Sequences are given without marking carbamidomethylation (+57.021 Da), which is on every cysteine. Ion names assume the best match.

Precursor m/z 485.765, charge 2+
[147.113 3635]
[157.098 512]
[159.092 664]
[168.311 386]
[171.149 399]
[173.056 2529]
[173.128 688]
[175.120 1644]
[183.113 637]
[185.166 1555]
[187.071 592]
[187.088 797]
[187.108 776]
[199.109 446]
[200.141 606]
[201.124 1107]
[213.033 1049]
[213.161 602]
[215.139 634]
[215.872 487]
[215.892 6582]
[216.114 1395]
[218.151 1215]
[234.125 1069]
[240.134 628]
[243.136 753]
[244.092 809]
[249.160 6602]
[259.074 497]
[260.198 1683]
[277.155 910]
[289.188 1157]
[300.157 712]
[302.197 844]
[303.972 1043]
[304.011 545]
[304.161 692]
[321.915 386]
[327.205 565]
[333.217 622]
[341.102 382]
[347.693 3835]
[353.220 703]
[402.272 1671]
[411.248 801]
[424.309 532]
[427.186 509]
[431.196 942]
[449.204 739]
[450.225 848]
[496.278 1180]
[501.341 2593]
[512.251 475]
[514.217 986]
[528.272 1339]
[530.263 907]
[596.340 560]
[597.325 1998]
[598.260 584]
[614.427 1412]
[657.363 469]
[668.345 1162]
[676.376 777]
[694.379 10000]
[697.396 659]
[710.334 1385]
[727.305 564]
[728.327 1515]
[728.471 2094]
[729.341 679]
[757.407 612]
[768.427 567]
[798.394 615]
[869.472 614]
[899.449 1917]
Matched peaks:
147.113 y1
333.217 y3
496.278 y4
597.325 y5
694.379 y6
347.693 y6^2
277.155 b2
249.160 a2
449.204 internal PTYS
Candidate: LYPTYSVK (0.95)
Chemical formula: C47H71N9O13
Monoisotopic mass: 969.5171 Da
Share of listed intensity explained: 31%
Backbone bonds with an ion: 5 of 7
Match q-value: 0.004
Order not shown by the fragments: L1-Y2, S6-V7

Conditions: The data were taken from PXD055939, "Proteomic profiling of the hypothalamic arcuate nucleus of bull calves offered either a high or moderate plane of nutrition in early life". Organism of origin: Bos taurus. Experimental condition: material: hypothalamic arcuate nucleus. Proteolysis was carried out with trypsin. The mass spectrometer used was Q Exactive HF, with HCD as the fragmentation method.